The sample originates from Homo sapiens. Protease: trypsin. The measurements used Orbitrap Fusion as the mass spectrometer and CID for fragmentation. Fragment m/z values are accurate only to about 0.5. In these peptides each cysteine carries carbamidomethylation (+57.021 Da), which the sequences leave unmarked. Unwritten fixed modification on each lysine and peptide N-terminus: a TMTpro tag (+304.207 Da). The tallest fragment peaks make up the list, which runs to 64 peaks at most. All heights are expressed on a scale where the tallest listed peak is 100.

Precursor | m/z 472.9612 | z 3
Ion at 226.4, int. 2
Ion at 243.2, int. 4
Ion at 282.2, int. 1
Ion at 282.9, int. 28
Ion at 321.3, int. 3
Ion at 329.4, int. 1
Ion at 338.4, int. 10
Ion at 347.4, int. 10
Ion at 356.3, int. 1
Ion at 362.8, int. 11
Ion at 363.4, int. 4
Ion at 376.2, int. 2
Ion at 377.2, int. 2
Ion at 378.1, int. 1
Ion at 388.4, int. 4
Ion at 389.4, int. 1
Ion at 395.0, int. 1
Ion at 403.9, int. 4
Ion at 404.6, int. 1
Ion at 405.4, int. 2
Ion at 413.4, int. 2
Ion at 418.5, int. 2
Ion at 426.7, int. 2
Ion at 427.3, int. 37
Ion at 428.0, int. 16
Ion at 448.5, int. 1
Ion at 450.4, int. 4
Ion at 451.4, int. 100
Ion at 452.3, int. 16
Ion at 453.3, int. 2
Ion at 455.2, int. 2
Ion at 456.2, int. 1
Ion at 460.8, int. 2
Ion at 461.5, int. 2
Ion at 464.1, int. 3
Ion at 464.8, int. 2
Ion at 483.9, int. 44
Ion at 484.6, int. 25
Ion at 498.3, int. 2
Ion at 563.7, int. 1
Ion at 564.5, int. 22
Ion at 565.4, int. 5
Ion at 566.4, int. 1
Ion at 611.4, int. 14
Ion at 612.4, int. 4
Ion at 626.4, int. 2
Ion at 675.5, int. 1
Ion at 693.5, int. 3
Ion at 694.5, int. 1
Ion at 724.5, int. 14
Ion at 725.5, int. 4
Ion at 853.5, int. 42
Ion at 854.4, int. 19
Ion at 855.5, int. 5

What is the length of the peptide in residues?
Residues: 7.

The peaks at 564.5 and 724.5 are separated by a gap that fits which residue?
They sit 160.0 apart, and that matches cysteine (C) with carbamidomethylation (residue mass 160.0).

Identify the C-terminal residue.
Lysine, K.

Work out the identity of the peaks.
m/z 226.4: y1++
m/z 282.9: y2++
m/z 338.4: b4-H2O++
m/z 347.4: b4++
m/z 362.8: y3++
m/z 451.4: y1
m/z 564.5: y2
m/z 565.4: b2
m/z 566.4: b2 iso1
m/z 693.5: b4
m/z 694.5: b4 iso1
m/z 724.5: y3
m/z 725.5: y3 iso1
m/z 853.5: b5
m/z 854.4: b5 iso1

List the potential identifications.
FLAGCLK (95%)

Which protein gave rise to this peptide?
Spindle assembly abnormal protein 6 homolog (SASS6, Q6UVJ0), residues 152 to 158.